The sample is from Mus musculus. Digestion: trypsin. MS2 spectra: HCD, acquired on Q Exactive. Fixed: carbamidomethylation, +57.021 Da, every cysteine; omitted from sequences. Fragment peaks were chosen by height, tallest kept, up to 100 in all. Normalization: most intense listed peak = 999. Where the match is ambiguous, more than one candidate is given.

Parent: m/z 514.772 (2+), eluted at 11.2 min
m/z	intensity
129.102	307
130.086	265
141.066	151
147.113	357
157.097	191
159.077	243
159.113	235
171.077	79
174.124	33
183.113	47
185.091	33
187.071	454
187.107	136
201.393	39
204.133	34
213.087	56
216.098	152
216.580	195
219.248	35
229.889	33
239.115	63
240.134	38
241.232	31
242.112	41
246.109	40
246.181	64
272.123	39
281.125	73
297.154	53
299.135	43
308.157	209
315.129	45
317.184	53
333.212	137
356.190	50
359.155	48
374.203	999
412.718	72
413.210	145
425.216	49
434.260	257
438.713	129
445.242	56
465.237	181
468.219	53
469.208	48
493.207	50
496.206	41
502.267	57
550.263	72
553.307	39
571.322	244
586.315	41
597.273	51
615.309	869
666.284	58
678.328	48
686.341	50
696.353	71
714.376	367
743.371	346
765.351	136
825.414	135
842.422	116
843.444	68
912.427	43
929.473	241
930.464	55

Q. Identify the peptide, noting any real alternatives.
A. VSQE(me)HTSVK
Match confidence: fairly high

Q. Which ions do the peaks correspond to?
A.
129.102: y1-H2O
130.086: y1-NH3
147.113: y1
159.113: a2
187.107: b2
246.181: y2
297.154: b3-H2O
333.212: y3
359.155: SQE(me) internal
412.718: y7-H2O 2+
413.210: y7-NH3 2+
425.216: HTSV internal
434.260: y4
465.237: y8 2+
553.307: y5-H2O
571.322: y5
714.376: y6
765.351: b7-H2O
825.414: y7-NH3
929.473: y8

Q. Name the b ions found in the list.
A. b2.